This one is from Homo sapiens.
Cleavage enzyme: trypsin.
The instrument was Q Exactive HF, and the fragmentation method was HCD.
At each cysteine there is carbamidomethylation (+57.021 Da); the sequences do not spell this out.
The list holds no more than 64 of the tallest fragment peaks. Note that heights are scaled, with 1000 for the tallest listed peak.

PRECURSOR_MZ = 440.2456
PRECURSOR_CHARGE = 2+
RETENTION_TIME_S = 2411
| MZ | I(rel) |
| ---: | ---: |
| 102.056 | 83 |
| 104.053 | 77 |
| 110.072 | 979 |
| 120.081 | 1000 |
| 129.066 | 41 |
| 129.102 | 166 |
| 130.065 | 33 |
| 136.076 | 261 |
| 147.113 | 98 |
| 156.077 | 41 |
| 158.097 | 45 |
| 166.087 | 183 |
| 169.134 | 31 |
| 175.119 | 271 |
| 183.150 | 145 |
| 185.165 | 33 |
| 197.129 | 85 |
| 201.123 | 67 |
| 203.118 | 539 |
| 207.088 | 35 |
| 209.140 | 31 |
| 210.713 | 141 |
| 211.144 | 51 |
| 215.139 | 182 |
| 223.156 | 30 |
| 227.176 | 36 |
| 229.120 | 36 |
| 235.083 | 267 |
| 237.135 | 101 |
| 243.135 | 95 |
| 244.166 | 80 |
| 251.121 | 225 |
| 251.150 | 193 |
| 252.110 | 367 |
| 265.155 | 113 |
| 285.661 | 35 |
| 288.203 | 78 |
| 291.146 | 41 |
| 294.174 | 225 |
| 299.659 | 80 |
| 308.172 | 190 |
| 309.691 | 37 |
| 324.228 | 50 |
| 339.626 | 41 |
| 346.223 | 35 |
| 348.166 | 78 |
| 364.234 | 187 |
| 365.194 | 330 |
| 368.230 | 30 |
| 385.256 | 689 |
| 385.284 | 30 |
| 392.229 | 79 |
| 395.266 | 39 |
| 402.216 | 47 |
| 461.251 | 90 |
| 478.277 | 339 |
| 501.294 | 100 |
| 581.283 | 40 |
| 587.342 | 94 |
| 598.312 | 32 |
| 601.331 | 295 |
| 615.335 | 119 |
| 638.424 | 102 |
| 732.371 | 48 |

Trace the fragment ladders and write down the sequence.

Since the precursor at m/z 440.2456 has charge 2+, its neutral mass is 878.477 Da.

Stepping through the y ions from the C-terminus, beginning from water plus a proton (19.018):
y1 166.087: +147.069 = F
y2 265.155: +99.068 = V
y3 402.216: +137.061 = H
Step from the last y ion to MH+: 477.27 = an unread stretch

b series, read from the N-terminus, beginning at a proton (1.007):
b2 252.110: +251.103 = possibly H + N (order not shown)
b3 365.194: +113.084 = L/I
b4 478.277: +113.083 = L/I
b5 615.335: +137.058 = H
Delta mass, final b ion to full peptide (MH+ minus water): 246.14 = possibly F + V (order not shown)

Combined: <251.103>LLHVF. These steps give only the mass of each gap. L = Leu or Ile.

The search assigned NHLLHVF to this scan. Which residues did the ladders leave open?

NH accounts for the 251.103 gap (calc. 251.102).
Peptide mass: 878.476 Da (calculated).

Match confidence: very likely, 90%
Assignments:
166.09: y(1)
265.16: y(2)
402.22: y(3)
252.11: b(2)
365.19: b(3)
478.28: b(4)
615.34: b(5)
308.17: b(5)^2
235.08: b(2)-NH3
348.17: b(3)-NH3
461.25: b(4)-NH3
598.31: b(5)-NH3
299.66: b(5)-NH3^2
587.34: a(5)
209.14: HV-CO internal
223.16: HL-CO internal
227.18: LL internal
237.14: HV internal
251.15: HL internal
364.23: HLL internal
501.29: HLLH internal
110.07: Imm-H
120.08: Imm-F